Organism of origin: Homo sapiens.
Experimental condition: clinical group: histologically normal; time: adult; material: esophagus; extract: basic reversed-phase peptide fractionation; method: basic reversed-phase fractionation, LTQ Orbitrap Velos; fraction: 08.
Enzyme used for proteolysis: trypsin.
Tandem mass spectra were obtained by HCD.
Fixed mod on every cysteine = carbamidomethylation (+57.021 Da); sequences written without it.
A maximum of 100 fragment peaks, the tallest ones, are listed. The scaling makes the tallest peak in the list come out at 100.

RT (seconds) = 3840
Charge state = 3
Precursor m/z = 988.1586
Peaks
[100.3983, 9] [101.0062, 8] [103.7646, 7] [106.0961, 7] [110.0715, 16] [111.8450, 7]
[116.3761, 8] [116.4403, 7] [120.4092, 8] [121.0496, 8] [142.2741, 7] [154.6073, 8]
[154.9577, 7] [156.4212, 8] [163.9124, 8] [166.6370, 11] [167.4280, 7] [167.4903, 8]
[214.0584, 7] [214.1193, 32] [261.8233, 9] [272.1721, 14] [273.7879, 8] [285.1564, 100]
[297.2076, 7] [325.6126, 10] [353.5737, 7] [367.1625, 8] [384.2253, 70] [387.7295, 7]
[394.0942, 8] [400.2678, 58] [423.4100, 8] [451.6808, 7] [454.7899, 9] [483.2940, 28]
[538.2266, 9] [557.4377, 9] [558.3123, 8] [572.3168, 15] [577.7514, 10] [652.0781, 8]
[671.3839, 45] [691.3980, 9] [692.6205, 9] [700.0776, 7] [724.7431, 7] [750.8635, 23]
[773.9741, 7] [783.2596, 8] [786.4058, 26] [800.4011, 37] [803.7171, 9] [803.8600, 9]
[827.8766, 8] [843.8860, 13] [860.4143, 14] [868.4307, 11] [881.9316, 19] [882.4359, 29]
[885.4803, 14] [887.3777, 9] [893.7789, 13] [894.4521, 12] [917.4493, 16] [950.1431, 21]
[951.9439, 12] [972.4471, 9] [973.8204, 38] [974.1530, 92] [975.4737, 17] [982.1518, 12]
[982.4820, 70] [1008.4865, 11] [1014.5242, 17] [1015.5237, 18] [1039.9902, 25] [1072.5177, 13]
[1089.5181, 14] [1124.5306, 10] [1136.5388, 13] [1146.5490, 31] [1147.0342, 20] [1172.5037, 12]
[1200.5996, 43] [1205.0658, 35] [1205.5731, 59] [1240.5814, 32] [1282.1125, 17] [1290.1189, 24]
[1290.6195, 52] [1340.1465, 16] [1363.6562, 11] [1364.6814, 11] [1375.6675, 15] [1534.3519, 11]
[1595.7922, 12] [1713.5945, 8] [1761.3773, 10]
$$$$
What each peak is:
m/z 110.0715: imm H
m/z 214.1193: b2
m/z 272.1721: y2
m/z 285.1564: b3
m/z 384.2253: b4
m/z 400.2678: y3
m/z 483.2940: b5
m/z 572.3168: y5
m/z 671.3839: y6
m/z 691.3980: b7
m/z 750.8635: y12²⁺
m/z 786.4058: y7
m/z 800.4011: b15²⁺
m/z 881.9316: b16²⁺
m/z 882.4359: b16²⁺ isotope
m/z 885.4803: y8
m/z 950.1431: y25³⁺
m/z 951.9439: y16²⁺
m/z 982.1518: parent-H2O³⁺
m/z 982.4820: parent-NH3³⁺
m/z 1008.4865: y17²⁺
m/z 1014.5242: y9
m/z 1015.5237: y9 isotope
m/z 1072.5177: y18²⁺
m/z 1136.5388: y19²⁺
m/z 1146.5490: b20²⁺
m/z 1200.5996: y10
m/z 1205.0658: y20²⁺
m/z 1205.5731: y20²⁺ isotope
m/z 1240.5814: y21²⁺
m/z 1282.1125: b23²⁺
m/z 1290.1189: y22²⁺
m/z 1290.6195: y22²⁺ isotope
m/z 1363.6562: y11
Best match: [Carbamyl]-AVAVVAHQQLSEGEHYWEVDVGDKPR (0.99)
Modified residues: carbamylation on the N-terminus; Elemental formula: C130H196N38O42; Monoisotopic mass: 2961.4369 Da; Error: +5.7 ppm; Share of listed intensity explained: 58%; Cleavages seen: 20 of 25; Taxon: Homo sapiens; Observed mass: 2961.454 Da; Residues the ladder does not order: S11-E14, G22-D23, P25-R26